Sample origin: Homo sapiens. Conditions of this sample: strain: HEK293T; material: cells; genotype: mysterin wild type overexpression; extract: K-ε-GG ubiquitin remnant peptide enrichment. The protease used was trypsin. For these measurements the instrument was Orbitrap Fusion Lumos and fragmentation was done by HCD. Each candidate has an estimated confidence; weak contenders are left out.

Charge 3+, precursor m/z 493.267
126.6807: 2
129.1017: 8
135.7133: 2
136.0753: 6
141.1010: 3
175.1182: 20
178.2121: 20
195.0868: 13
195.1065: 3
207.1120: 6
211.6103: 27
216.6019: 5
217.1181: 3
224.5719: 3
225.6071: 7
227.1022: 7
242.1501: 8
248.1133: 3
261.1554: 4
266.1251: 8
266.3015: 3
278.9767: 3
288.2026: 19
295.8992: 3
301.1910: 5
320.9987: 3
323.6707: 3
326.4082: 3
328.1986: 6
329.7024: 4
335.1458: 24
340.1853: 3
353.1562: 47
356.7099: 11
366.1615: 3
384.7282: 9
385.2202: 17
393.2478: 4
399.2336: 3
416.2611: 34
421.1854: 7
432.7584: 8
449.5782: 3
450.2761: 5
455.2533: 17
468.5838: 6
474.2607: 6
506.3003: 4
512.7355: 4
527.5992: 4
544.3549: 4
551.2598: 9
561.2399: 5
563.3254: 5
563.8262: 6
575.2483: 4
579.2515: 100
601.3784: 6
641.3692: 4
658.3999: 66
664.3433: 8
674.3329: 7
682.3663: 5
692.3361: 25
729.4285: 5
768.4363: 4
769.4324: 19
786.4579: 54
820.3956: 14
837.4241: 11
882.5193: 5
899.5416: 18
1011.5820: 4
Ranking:
1. HGASPELQK(gg)QIR [99%]
Modifications: a diglycine remnant of ubiquitin on K9 | Matched intensity: 70% | Bond coverage: 10 of 11 | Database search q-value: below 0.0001 | From protein: Peroxisomal membrane protein 11B (PEX11B, O96011) | Position in protein: 35-46 | Species: Homo sapiens | Neutral mass: 1476.779 Da
Fragment annotation: 175.1182 = y(1) | 195.0868 = b(2) | 216.6019 = b(5)-H2O++ | 225.6071 = b(5)++ | 227.1022 = int. PE | 242.1501 = int. LQ | 248.1133 = b(3)-H2O | 266.1251 = b(3) | 288.2026 = y(2) | 329.7024 = y(4)++ | 335.1458 = b(4)-H2O | 340.1853 = int. PEL | 353.1562 = b(4) | 385.2202 = y(5)-NH3++ | 399.2336 = y(3)-NH3 | 416.2611 = y(3) | 450.2761 = y(6)++ | 551.2598 = a(6) | 561.2399 = b(6)-H2O | 563.3254 = y(8)++ | 563.8262 = y(8)++ isotope | 579.2515 = b(6) | 641.3692 = y(4)-NH3 | 658.3999 = y(4) | 664.3433 = a(7) | 674.3329 = b(7)-H2O | 692.3361 = b(7) | 769.4324 = y(5)-NH3 | 786.4579 = y(5) | 820.3956 = b(8) | 882.5193 = y(6)-NH3 | 899.5416 = y(6)